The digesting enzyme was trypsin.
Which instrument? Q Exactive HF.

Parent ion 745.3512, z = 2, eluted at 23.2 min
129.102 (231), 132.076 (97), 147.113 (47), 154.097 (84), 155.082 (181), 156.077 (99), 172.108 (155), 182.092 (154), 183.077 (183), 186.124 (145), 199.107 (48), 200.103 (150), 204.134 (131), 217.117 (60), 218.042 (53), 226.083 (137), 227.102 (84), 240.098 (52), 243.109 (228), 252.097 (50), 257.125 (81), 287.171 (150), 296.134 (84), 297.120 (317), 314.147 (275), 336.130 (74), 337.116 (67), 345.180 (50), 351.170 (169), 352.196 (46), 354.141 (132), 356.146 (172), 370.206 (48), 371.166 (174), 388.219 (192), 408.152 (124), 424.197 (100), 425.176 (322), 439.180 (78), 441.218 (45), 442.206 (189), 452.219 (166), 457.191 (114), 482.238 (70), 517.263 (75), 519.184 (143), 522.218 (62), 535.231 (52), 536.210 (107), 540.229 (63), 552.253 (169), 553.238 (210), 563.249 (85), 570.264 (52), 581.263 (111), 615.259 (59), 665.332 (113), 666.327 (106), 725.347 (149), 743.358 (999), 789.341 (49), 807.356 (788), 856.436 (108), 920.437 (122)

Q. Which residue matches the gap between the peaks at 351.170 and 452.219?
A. Measured gap 101.049 versus residue mass 101.048: a match to threonine (T).

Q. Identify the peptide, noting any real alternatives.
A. QANQQIPEETM[Oxidation]GK
Certainty: 0.99
Close rivals: none found

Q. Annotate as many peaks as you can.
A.
743.36  y7-CH4SO
807.36  y7
425.18  b4-NH3
297.12  b3-NH3
314.15  b3
129.10  y1-H2O
243.11  int(NQ)
553.24  b5-NH3
388.22  y4-CH4SO
442.21  b4
183.08  b2-NH3
371.17  int(NQQ)
356.15  int(PEE)
351.17  y3
552.25  b5-H2O
452.22  y4
172.11  a2
182.09  b2-H2O
200.10  b2
287.17  y3-CH4SO
186.12  y2-H2O
204.13  y2
920.44  y8
457.19  int(PEET)
665.33  b6-H2O
581.26  y5
666.33  b6-NH3
424.20  b4-H2O
563.25  y5-H2O
296.13  b3-H2O
227.10  int(PE)
257.13  int(QQ)
517.26  y5-CH4SO
570.26  b5
789.34  y7-H2O
199.11  int(PE-CO)
147.11  y1

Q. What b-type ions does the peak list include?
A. b2, b3, b4 and b5.

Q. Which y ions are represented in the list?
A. y1, y2, y3, y4, y5, y7 and y8.

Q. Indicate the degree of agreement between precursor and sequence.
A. The calculated m/z equals 745.3512; accordingly, the error equals 0.0 ppm.